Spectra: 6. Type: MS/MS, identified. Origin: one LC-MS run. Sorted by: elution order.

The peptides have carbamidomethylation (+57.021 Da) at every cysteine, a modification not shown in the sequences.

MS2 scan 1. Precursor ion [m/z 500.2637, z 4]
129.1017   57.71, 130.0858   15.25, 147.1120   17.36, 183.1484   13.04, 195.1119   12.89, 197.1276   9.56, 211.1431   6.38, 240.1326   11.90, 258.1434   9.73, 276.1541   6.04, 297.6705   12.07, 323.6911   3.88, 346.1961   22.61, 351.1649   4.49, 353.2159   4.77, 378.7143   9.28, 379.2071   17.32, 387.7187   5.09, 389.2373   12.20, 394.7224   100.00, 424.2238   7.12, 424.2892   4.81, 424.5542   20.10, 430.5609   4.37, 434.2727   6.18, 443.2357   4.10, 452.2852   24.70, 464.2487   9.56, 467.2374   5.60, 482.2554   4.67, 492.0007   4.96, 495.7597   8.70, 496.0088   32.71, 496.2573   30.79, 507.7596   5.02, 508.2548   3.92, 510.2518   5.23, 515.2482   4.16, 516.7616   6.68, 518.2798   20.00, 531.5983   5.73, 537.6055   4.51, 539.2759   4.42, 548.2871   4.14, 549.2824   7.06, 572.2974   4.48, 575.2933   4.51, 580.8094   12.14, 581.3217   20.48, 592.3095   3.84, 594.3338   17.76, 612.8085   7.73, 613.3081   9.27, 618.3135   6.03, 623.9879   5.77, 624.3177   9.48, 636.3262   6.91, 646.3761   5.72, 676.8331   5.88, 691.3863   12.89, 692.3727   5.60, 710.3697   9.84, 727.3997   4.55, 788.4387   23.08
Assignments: [(129.10, "y1-H2O"), (130.09, "y1-NH3"), (147.11, "y1"), (197.13, "a2"), (258.14, "y2-H2O"), (276.15, "y2"), (323.69, "y5²⁺"), (353.22, "b3"), (378.71, "y6-H2O²⁺"), (379.21, "y6-NH3²⁺"), (387.72, "y6²⁺"), (389.24, "y3"), (424.29, "a4"), (434.27, "b4-H2O"), (443.24, "y7-H2O²⁺"), (452.29, "b4"), (495.76, "p-H2O⁴⁺"), (496.01, "p-NH3⁴⁺"), (496.26, "p-NH3⁴⁺ isotope"), (507.76, "y8-H2O²⁺"), (516.76, "y8²⁺"), (518.28, "y4"), (539.28, "b9-H2O²⁺"), (548.29, "b9²⁺"), (549.28, "y13³⁺"), (572.30, "y9-NH3²⁺"), (580.81, "y9²⁺"), (581.32, "b5"), (612.81, "b10²⁺"), (613.31, "b10²⁺ isotope"), (636.33, "y10-NH3²⁺"), (646.38, "y5"), (676.83, "b11²⁺"), (710.37, "b6")]
Proposed peptides: {"[Gln->pyro-Glu]-QLKVEEQKEEQKELEK": "near certain, 99%"}
Bond coverage: 13 of 15

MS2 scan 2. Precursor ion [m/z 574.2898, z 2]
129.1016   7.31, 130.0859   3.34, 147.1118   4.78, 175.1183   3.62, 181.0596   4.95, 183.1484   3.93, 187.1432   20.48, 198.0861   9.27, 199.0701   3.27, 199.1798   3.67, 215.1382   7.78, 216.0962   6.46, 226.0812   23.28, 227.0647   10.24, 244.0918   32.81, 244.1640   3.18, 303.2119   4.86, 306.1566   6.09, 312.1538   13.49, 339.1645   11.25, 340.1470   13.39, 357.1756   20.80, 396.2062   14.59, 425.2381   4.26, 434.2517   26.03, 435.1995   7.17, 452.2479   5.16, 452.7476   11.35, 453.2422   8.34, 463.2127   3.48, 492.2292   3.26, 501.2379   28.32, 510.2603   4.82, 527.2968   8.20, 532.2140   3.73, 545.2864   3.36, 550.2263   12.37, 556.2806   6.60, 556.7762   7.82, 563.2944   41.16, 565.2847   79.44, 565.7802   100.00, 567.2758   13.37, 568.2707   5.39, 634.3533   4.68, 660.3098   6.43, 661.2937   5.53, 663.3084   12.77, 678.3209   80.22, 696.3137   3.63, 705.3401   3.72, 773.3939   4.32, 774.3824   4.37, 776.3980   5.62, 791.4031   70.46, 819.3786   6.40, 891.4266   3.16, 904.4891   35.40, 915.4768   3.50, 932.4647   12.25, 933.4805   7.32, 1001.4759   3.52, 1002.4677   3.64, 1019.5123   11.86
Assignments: [(129.10, "y1-H2O"), (130.09, "y1-NH3"), (147.11, "y1"), (216.10, "a2"), (226.08, "b2-H2O"), (227.06, "b2-NH3"), (244.09, "b2"), (303.21, "y2"), (339.16, "b3-H2O"), (340.15, "b3-NH3"), (357.18, "b3"), (396.21, "y6²⁺"), (434.25, "y3"), (452.25, "b4-H2O"), (452.75, "y7²⁺"), (492.23, "b8-H2O²⁺"), (501.24, "b8²⁺"), (510.26, "y8²⁺"), (532.21, "internal-DEMR"), (545.29, "y4-H2O"), (563.29, "y4"), (565.28, "p-H2O²⁺"), (565.78, "p-NH3²⁺"), (567.28, "b5-H2O"), (660.31, "y5-H2O"), (661.29, "y5-NH3"), (678.32, "y5"), (696.31, "b6-H2O"), (773.39, "y6-H2O"), (774.38, "y6-NH3"), (791.40, "y6"), (904.49, "y7"), (1001.48, "b8"), (1019.51, "y8")]
Proposed peptides: {"QDILDEMRK": "near certain, 99%"}
Bond coverage: 8 of 8

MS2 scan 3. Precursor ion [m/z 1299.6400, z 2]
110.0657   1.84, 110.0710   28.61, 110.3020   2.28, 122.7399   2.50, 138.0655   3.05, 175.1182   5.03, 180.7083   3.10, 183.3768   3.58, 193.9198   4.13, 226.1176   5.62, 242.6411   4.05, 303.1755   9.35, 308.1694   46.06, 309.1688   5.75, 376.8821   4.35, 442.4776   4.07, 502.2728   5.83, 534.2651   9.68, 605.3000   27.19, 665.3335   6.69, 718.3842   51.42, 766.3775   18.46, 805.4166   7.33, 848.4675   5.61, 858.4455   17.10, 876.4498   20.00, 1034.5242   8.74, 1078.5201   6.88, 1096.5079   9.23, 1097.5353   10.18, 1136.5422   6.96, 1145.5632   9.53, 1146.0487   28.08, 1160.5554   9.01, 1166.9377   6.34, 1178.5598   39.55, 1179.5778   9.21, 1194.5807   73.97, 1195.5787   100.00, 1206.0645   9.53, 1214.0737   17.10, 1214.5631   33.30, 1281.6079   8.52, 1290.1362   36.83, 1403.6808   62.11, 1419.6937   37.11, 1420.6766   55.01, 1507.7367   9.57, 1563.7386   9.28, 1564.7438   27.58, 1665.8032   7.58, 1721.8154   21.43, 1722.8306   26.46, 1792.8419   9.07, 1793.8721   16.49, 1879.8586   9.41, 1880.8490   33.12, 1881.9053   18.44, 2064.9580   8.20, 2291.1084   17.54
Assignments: [(110.07, "H immonium"), (175.12, "y1"), (226.12, "internal-PQ"), (303.18, "y2"), (308.17, "b3"), (502.27, "y4"), (534.27, "b5"), (605.30, "b6"), (665.33, "y5"), (718.38, "b7"), (766.38, "y6"), (805.42, "b8"), (858.45, "b9-H2O"), (876.45, "b9"), (1034.52, "b11"), (1097.54, "y9"), (1136.54, "y22-H2O²⁺"), (1145.56, "y22²⁺"), (1160.56, "b13-H2O"), (1178.56, "b13"), (1194.58, "y10"), (1195.58, "y10 isotope"), (1214.07, "y23²⁺"), (1290.14, "p-H2O²⁺"), (1403.68, "b15"), (1419.69, "y12"), (1563.74, "y14"), (1564.74, "y14 isotope"), (1721.82, "y16"), (1722.83, "y16 isotope"), (1792.84, "y17"), (1879.86, "y18"), (1880.85, "y18 isotope")]
Proposed peptides: {"LGHPEALSAGTGSPQPPSFTYAQQR as its M+1 isotope": "very likely, 90%"}
Bond coverage: 16 of 24

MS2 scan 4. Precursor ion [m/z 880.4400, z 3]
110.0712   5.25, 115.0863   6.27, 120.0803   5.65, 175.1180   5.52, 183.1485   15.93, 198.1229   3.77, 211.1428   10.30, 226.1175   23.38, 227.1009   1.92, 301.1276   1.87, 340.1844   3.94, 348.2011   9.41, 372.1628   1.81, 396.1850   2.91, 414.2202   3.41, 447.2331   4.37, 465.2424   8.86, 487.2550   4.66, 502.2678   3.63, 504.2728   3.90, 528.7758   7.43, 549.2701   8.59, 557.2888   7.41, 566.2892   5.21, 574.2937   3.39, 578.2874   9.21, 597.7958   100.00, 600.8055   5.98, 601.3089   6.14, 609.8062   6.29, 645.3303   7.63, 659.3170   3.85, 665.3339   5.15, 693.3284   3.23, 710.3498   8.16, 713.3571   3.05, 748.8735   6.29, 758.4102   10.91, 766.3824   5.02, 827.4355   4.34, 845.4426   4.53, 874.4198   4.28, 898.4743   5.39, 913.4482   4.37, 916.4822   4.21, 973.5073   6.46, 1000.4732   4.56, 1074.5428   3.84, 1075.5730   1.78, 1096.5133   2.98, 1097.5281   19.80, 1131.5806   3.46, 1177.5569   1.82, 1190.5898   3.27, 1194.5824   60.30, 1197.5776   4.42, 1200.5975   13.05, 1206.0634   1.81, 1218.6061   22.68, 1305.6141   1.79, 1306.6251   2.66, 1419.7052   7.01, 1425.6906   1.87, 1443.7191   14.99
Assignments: [(110.07, "H immonium"), (120.08, "F immonium"), (175.12, "y1"), (198.12, "internal-PQ-CO"), (226.12, "internal-PQ"), (227.10, "internal-PE"), (447.23, "b4"), (502.27, "y4"), (549.27, "y9²⁺"), (597.80, "y10²⁺"), (659.32, "b14²⁺"), (665.33, "y5"), (710.35, "y12²⁺"), (766.38, "y6"), (874.42, "p-H2O³⁺"), (913.45, "y7"), (1000.47, "y8"), (1096.51, "b22-NH3²⁺"), (1097.53, "y9"), (1177.56, "y10-NH3"), (1194.58, "y10"), (1305.61, "y11-NH3"), (1306.63, "y11-NH3 isotope"), (1419.71, "y12")]
Proposed peptides: {"[Acetyl]-LGHPEALSAGTGSPQPPSFTYAQQR": "very likely, 90%"}
Bond coverage: 11 of 24

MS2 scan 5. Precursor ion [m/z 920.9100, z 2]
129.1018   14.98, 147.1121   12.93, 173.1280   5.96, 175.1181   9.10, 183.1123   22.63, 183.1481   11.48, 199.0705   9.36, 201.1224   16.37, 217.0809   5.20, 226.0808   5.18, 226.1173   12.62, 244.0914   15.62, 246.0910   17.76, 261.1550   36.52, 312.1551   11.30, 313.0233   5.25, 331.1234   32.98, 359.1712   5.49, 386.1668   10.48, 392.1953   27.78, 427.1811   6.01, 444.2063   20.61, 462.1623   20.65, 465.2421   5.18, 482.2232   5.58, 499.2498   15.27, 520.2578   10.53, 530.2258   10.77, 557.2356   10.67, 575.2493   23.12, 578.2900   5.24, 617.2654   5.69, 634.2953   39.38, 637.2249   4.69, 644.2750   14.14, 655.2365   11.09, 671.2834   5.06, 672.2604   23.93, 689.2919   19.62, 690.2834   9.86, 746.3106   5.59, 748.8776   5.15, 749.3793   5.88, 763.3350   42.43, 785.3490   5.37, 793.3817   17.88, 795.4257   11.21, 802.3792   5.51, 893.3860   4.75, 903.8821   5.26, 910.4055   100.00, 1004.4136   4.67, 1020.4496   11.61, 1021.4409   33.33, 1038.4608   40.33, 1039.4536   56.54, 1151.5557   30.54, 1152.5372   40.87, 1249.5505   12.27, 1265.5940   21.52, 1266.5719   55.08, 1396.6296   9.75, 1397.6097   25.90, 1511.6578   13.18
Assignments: [(129.10, "y1-H2O"), (147.11, "y1"), (173.13, "a2"), (183.11, "b2-H2O"), (199.07, "internal-SE-H2O"), (201.12, "b2"), (217.08, "internal-SE"), (226.08, "internal-EN-H2O"), (244.09, "internal-EN"), (246.09, "internal-NM"), (261.16, "y2"), (312.16, "b3-H2O"), (331.12, "internal-SEN"), (359.17, "internal-MNL"), (392.20, "y3"), (427.18, "b4-NH3"), (444.21, "b4"), (462.16, "internal-SENM"), (520.26, "y4"), (557.24, "b5-H2O"), (575.25, "b5"), (617.27, "y5-NH3"), (634.30, "y5"), (671.28, "b6-H2O"), (672.26, "b6-NH3"), (689.29, "b6"), (746.31, "y6-NH3"), (763.34, "y6"), (785.35, "b7-NH3"), (802.38, "b7"), (893.39, "y7-NH3"), (910.41, "y7"), (1021.44, "y8-H2O"), (1039.45, "y8"), (1152.54, "y9"), (1249.55, "y10-NH3"), (1266.57, "y10"), (1397.61, "y11"), (1511.66, "y12")]
Proposed peptides: {"ISENMNLQ[Deamidated]FENQMNK": "very likely, 95%"}
Bond coverage: 13 of 14

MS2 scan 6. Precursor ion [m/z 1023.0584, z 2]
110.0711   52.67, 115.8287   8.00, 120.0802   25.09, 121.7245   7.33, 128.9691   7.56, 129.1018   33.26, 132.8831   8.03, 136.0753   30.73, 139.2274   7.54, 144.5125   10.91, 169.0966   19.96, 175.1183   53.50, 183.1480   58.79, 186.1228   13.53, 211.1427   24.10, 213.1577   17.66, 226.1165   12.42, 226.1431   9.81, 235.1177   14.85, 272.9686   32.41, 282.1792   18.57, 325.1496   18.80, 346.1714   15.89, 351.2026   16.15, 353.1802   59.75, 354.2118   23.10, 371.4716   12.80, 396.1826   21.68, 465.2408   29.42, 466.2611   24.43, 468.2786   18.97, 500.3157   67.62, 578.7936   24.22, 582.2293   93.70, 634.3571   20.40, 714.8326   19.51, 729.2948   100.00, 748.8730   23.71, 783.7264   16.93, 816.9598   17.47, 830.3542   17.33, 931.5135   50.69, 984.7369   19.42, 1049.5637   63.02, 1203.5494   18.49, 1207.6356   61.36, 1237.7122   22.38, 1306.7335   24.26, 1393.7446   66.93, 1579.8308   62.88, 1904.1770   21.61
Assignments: [(120.08, "F immonium"), (129.10, "y1-H2O"), (136.08, "Y immonium"), (282.18, "internal-PAI"), (353.18, "b4"), (354.21, "internal-PQK"), (466.26, "b5"), (468.28, "internal-PAISV"), (500.32, "y4"), (634.36, "b7-H2O"), (1049.56, "y9"), (1207.64, "y11"), (1393.74, "y13"), (1579.83, "y15")]
Proposed peptides: {"PSPAISVSVSAPAFYAPQKK": "very likely, 90%"}
Bond coverage: 6 of 19

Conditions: The origin of the sample is Homo sapiens. The protein sample was treated with trypsin for digestion. For these spectra the fragmentation method was HCD.